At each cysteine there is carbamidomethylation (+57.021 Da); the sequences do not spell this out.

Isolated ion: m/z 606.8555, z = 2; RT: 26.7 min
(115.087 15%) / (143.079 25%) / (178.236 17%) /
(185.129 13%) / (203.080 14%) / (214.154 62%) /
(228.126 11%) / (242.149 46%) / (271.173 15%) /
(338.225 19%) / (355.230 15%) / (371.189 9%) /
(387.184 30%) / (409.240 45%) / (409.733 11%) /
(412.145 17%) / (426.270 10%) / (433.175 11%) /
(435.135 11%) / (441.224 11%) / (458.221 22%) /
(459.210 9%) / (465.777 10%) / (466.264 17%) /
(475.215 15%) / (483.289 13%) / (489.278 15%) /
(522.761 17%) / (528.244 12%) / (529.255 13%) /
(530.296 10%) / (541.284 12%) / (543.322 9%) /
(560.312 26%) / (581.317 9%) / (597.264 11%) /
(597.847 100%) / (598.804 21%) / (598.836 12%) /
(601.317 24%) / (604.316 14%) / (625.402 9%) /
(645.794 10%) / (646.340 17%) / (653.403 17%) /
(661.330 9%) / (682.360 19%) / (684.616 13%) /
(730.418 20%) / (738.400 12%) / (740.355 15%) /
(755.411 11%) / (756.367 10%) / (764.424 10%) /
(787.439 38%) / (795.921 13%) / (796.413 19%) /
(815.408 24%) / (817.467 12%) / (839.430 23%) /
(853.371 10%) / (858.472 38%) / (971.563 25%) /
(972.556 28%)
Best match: QLLAGGIAGAVSR [0.99]
Elemental formula: C52H93N17O16 | Calculated mass: 1211.6986 Da | Error: -1.8 ppm | Bond coverage: 6 of 12 | Source protein: Mitochondrial adenyl nucleotide antiporter SLC25A24 (SLC25A24, Q6NUK1) | Residues: 197-209 | Protein's organism: Homo sapiens | Precursor neutral mass: 1211.696 Da | Order not shown by the fragments: Q1-L2, G6-I7, G9-R13
Fragment assignments: 597.847 precursor-H2O²⁺; 214.154 a2; 242.149 b2; 409.240 b4-NH3; 858.472 y10; 787.439 y9; 560.312 y6; 971.563 y11; 730.418 y8; 466.264 b5-NH3; 653.403 b7; 489.278 y5; 355.230 b3; 483.289 b5; 185.129 int. LA; 426.270 b4; 764.424 b9-NH3; 625.402 a7

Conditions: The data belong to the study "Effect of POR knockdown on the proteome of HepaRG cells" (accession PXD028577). Derived from Homo sapiens. Sample details: strain: HepaRG; material: differentiated HepaRG cells. Peptides were generated by digestion with trypsin. Data acquired on 6550 iFunnel Q-TOF LC/MS.